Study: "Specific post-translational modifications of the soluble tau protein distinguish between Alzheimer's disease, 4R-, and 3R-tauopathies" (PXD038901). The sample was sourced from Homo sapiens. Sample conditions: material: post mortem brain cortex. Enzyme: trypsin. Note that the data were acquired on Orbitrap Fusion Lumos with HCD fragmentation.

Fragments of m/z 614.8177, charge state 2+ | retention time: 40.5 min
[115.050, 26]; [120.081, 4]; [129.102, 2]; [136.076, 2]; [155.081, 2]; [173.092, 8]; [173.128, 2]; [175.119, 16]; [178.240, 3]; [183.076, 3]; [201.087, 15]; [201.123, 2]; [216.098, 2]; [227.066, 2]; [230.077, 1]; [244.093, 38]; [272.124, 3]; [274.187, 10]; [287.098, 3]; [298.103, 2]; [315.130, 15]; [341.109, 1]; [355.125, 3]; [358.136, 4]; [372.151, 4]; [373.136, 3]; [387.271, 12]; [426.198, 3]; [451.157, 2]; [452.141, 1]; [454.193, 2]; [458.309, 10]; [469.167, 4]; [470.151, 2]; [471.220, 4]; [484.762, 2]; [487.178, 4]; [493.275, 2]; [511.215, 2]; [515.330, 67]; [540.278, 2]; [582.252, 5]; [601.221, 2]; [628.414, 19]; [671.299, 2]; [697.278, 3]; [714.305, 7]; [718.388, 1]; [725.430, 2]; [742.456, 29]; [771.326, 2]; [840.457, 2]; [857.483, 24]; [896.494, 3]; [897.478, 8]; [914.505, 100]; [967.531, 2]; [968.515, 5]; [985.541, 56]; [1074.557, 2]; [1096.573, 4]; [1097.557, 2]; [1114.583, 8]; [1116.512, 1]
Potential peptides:
1. (+43.01)-AEAGDNLGALVR (about even, 45%)
Measured neutral mass: 1227.621 Da
Fragment ions: 175.119 is y1, 274.187 is y2, 387.271 is y3, 458.309 is y4, 515.330 is y5, 628.414 is y6, 742.456 is y7, 857.483 is y8, 914.505 is y9, 985.541 is y10, 493.275 is y10(2+), 1114.583 is y11, 115.050 is b1, 244.093 is b2, 315.130 is b3, 372.151 is b4, 487.178 is b5, 601.221 is b6, 714.305 is b7, 771.326 is b8, 725.430 is y7-NH3, 840.457 is y8-NH3, 896.494 is y9-H2O, 897.478 is y9-NH3, 967.531 is y10-H2O, 968.515 is y10-NH3, 484.762 is y10-NH3(2+), 1096.573 is y11-H2O, 1097.557 is y11-NH3, 469.167 is b5-H2O, 697.278 is b7-NH3, 216.098 is a2, 173.092 is EA-CO internal, 183.076 is EA-H2O internal, 201.087 is EA internal, 230.077 is DN internal, 287.098 is GDN internal, 358.136 is AGDN internal, 373.136 is EAGD internal